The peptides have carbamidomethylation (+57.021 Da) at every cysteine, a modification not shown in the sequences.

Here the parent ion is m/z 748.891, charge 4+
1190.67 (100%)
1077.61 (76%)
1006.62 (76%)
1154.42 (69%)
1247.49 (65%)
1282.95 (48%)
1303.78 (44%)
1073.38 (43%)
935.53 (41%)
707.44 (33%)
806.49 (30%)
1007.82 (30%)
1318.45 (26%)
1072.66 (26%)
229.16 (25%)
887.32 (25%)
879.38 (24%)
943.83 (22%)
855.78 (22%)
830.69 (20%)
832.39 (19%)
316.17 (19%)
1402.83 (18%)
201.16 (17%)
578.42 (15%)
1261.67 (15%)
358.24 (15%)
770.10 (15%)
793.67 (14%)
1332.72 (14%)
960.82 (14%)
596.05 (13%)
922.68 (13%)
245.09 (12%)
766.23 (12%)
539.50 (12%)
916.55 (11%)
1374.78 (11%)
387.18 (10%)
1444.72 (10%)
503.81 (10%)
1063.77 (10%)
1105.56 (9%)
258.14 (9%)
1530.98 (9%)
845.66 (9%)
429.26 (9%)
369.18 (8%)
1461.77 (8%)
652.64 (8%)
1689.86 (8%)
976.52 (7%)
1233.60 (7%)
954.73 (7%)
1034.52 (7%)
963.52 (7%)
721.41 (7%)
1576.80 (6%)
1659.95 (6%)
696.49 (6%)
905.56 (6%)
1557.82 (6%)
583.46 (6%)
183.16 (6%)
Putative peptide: IDEAADAYEELLEKVILAAEVETAMKK (firm, 99%)
Calculated mass: 2991.5362 Da | Intensity explained: 79% | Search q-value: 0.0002 | Order not fixed by the main ion series: T23-K27
Annotation:
578.42 → y(5)
707.44 → y(6)
806.49 → y(7)
935.53 → y(8)
1006.62 → y(9)
503.81 → y(9)++
1077.61 → y(10)
539.50 → y(10)++
1190.67 → y(11)
596.05 → y(11)++
1303.78 → y(12)
652.64 → y(12)++
1402.83 → y(13)
1530.98 → y(14)
766.23 → y(14)++
1659.95 → y(15)
830.69 → y(15)++
887.32 → y(16)++
943.83 → y(17)++
1072.66 → y(19)++
1154.42 → y(20)++
770.10 → y(20)+++
793.67 → y(21)+++
1247.49 → y(22)++
1282.95 → y(23)++
855.78 → y(23)+++
1318.45 → y(24)++
879.38 → y(24)+++
960.82 → y(26)+++
229.16 → b(2)
358.24 → b(3)
429.26 → b(4)
1689.86 → b(15)
845.66 → b(15)++
258.14 → y(2)-NH3
1063.77 → y(19)-H2O++
1444.72 → b(13)-H2O
201.16 → a(2)
1007.82 → y(9) isotope

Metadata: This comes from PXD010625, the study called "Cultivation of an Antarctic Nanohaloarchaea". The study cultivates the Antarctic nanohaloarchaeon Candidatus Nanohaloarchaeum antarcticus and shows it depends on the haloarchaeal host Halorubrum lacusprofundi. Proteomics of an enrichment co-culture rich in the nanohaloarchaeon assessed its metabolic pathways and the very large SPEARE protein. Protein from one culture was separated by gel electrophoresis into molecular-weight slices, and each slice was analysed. The sample: run type: fraction series; organism: Candidatus Nanohaloarchaeum antarcticus with Halorubrum lacusprofundi (enrichment co-culture); material: cells (whole cell protein extract); extract: SDS-PAGE gel slice, in-gel trypsin digest; fraction: gel slice below 52 kDa. Digestion: trypsin. Which instrument? Orbitrap Fusion Lumos. Fragment m/z values are accurate only to about 0.5.